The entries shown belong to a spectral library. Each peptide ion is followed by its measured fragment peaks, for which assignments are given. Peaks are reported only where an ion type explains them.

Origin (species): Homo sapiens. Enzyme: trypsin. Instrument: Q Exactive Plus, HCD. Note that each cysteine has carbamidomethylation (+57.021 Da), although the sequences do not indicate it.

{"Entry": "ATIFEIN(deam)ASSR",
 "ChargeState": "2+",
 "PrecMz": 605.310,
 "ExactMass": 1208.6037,
 "x": [120.081, 145.097, 155.081, 173.092, 175.118, 187.144, 197.129, 215.139, 233.165, 249.124, 261.160, 262.153, 268.166, 277.118, 286.177, 349.184, 390.202, 405.250, 415.229, 420.220, 433.243, 453.717, 462.725, 535.247, 544.272, 562.286, 648.331, 759.364, 777.374, 906.435, 924.443, 1037.526],
 "i": [176, 113, 55, 140, 75, 94, 44, 76, 130, 48, 87, 24, 423, 121, 58, 43, 90, 27, 17, 376, 31, 26, 39, 493, 52, 46, 573, 46, 629, 34, 1000, 153],
 "ann": ["Imm-F", "a2", "b2-H2O", "b2", "y1", "int TI-CO", "int TI-H2O", "int TI", "int IF-CO", "int FE-CO", "int IF", "y2", "b3-H2O", "int FE", "b3", "y3", "int IFE", "a4", "b4-H2O", "y4", "b4", "y8-H2O^2+", "y8^2+", "y5", "b5-H2O", "b5", "y6", "y7-H2O", "y7", "y8-H2O", "y8", "y9"]}
ID confidence: 99%

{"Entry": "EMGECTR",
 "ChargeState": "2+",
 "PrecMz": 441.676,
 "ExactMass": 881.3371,
 "x": [133.044, 159.077, 175.119, 187.072, 233.095, 243.080, 261.089, 276.168, 302.630, 377.157, 419.170, 436.197, 547.228, 565.242, 604.254, 622.261, 753.296],
 "i": [30, 94, 161, 194, 153, 137, 20, 143, 63, 33, 23, 474, 46, 81, 123, 1000, 40],
 "ann": ["Imm-C(cam)", "int GE-CO", "y1", "int GE", "a2", "b2-H2O", "b2", "y2", "y5-H2O^2+", "y6^2+", "y3-NH3", "y3", "y4-H2O", "y4", "y5-H2O", "y5", "y6"]}
ID confidence: 99%

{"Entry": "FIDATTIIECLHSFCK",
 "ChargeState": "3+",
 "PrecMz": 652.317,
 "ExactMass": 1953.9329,
 "x": [120.081, 187.072, 233.165, 261.162, 307.145, 376.184, 541.240, 597.275, 704.342, 754.873, 791.391, 951.402, 1080.480, 1193.532, 1306.618],
 "i": [965, 84, 1000, 98, 95, 144, 116, 173, 157, 88, 87, 130, 313, 398, 115],
 "ann": ["Imm-F", "int DA", "a2", "b2", "y2", "b3", "y4", "y9^2+", "y11^2+", "y12^2+", "y6", "y7", "y8", "y9", "y10"]}
ID confidence: 99%